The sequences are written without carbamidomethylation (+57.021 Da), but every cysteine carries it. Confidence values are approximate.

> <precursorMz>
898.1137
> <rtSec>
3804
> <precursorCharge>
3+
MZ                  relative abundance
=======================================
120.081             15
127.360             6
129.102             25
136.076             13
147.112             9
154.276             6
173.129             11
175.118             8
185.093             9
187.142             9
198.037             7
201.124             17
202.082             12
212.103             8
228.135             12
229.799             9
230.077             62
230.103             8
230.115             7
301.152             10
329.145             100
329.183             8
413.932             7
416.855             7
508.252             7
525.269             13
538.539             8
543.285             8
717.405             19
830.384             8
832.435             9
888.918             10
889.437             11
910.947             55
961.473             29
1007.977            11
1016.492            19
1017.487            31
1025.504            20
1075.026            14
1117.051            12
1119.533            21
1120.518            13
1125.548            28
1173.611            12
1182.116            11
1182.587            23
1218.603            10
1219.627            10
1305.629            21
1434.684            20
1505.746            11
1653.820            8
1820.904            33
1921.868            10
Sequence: NDVITVQTPAFAESVTEGDVRWEK at M+1
Conf.: highly likely
PTMs: none
Formula: C118H183N31O41
Cleavages seen: 16 of 23
Measured neutral mass: 2691.319 Da (M+1 peak)
Fragment ions: 120.081 immonium F; 129.102 y1-18; 147.112 y1; 173.129 int TV-28; 201.124 int TV; 202.082 a2; 212.103 int QT-18; 228.135 int VQ; 230.077 b2; 230.115 int QT; 301.152 a3; 329.145 b3; 329.183 int TVQ; 525.269 b5-18; 543.285 b5; 717.405 y5; 832.435 y6; 889.437 y7; 910.947 y16^2+; 961.473 y17^2+; 1016.492 y18-18^2+; 1025.504 y18^2+; 1075.026 y19^2+; 1117.051 y20-17^2+; 1119.533 y9; 1125.548 y20^2+; 1182.116 y21^2+; 1218.603 y10; 1305.629 y11; 1434.684 y12; 1505.746 y13; 1820.904 y16

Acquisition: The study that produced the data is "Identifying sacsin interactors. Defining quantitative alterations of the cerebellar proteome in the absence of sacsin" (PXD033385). Organisms in this study: Homo sapiens and Mus musculus. Sample conditions: strain: C57BL/6; material: cerebellum; genotype: Sacs knockout; extract: whole tissue lysate (8 M urea); method: Orbitrap Exploris 480. Peptides were produced with trypsin as the protease. The method of fragmentation was HCD.